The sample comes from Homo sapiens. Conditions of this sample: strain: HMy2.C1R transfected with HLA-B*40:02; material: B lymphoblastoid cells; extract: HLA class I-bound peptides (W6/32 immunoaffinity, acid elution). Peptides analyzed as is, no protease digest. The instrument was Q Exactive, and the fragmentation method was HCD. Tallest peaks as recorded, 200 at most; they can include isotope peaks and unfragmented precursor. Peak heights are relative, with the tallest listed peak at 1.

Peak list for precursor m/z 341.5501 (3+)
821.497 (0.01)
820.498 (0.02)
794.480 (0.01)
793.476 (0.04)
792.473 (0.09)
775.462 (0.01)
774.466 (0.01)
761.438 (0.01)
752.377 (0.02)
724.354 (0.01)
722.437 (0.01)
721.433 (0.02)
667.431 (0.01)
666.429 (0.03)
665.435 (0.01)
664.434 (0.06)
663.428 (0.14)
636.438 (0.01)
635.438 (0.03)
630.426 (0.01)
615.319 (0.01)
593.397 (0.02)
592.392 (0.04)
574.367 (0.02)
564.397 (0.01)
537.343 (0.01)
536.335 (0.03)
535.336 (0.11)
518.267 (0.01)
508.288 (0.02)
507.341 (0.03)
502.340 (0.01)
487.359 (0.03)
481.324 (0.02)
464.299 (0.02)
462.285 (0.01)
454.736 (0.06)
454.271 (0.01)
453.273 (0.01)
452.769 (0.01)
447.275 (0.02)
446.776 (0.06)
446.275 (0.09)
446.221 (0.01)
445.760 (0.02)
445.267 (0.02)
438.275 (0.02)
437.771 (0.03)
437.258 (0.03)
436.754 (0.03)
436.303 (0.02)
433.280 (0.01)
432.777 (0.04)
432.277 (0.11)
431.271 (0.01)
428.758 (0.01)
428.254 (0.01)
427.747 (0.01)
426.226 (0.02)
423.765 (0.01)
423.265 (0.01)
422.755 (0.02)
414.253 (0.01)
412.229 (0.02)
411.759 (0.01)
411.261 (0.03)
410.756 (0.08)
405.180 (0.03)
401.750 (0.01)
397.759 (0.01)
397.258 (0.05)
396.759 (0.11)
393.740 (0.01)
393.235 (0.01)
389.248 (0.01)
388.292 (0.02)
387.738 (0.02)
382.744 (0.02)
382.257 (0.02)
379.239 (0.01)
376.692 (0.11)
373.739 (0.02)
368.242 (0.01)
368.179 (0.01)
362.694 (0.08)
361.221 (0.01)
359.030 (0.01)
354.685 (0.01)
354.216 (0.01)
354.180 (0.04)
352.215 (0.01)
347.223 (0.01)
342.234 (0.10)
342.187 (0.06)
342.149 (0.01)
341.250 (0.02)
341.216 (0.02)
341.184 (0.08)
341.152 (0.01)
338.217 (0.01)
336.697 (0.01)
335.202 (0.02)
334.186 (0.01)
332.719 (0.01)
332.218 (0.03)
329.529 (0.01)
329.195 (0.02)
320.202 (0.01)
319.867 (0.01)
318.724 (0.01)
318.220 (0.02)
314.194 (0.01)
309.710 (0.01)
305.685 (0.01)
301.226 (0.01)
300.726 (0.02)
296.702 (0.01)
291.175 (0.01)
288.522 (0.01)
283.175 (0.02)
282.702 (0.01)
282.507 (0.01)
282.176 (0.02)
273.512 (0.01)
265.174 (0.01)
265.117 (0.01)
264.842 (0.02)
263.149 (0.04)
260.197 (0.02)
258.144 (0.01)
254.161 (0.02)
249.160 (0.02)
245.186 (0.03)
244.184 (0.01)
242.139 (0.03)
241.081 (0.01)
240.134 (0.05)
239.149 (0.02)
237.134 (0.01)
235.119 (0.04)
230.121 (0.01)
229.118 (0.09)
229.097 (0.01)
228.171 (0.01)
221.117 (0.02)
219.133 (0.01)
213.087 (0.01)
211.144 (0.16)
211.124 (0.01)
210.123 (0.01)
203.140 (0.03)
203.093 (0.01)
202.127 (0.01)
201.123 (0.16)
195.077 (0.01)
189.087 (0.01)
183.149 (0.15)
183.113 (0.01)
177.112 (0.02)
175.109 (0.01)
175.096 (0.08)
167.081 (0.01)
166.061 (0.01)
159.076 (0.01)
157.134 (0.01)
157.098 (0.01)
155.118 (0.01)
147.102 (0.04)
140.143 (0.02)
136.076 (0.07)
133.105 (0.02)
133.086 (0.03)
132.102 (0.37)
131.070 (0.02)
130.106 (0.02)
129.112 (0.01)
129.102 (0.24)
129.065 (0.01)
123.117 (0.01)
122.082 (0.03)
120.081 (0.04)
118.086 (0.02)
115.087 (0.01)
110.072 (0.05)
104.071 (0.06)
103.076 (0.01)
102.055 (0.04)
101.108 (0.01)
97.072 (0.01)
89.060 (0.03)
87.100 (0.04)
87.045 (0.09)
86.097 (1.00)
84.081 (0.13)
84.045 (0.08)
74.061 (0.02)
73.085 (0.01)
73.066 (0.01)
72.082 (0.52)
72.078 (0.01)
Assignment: VEKPRPLAL, probability 0.80
Precursor neutral mass: 1021.628 Da
Labelled peaks:
  132.102 y1
  203.140 y2
  666.429 y6
  462.285 y8++
  229.118 b2
  454.271 b4
  305.685 b5++
  354.216 b6++
  820.498 b7
  410.756 b7++
  446.275 b8++
  389.248 y7-NH3++
  401.750 b7-H2O++
  201.123 a2
  183.149 int. PL-CO
  211.144 int. PL
  254.161 int. PR
  382.257 int. KPR
  464.299 int. PRPL
  535.336 int. PRPLA
  72.082 V immonium
  84.045 E-H2O immonium
  84.081 K-NH3 immonium
  86.097 L/I immonium
  101.108 K immonium
  102.055 E immonium
  129.112 R immonium
  73.085 V immonium iso1
  87.100 L/I immonium iso1
  133.105 y1 iso1
  202.127 a2 iso1
  230.121 b2 iso1
  411.261 b7++ iso1
  411.759 b7++ iso2
  446.776 b8++ iso1
  447.275 b8++ iso2
  536.335 int. PRPLA iso1
  537.343 int. PRPLA iso2
  667.431 y6 iso1
  821.497 b7 iso1
Apparently also in the isolation window: KEM(+15.99)LPHVGV (3+, m/z 342.52): y1 118.086, y2 175.109, b2 258.144, b3 405.180, y5 508.288, b4 518.267, b5 615.319, b6 752.377